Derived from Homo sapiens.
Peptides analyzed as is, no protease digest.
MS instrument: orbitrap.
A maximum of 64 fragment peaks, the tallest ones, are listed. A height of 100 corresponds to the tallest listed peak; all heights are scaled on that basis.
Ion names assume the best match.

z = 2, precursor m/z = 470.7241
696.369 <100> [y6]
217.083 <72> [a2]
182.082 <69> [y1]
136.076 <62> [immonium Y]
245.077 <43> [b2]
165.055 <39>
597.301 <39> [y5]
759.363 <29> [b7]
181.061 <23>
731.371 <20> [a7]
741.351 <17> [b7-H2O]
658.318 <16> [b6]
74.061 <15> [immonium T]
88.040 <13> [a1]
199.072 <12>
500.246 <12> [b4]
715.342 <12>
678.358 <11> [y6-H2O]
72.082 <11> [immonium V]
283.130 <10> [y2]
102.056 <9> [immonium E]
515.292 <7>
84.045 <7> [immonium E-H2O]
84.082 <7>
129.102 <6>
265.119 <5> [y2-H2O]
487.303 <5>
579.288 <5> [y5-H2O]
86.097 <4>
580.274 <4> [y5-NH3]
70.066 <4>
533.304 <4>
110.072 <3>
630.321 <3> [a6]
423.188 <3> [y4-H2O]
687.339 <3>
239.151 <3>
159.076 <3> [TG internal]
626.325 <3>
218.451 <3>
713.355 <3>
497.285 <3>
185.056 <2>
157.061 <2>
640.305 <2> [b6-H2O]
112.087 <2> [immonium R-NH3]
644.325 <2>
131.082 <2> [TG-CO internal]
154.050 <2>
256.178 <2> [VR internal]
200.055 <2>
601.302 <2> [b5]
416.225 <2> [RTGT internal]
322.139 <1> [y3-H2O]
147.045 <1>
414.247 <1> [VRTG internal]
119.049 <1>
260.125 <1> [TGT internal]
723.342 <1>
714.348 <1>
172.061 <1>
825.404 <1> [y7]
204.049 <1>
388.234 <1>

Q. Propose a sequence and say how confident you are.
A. DEVRTGTY
Confidence: firm

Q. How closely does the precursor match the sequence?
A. +4.1 ppm, based on a calculated m/z of 470.7222.

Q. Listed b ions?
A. b2, b4, b5, b6 and b7.

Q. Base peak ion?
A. Identity of m/z 696.369: y6 - the last 6 residues (VRTGTY), charge 1+.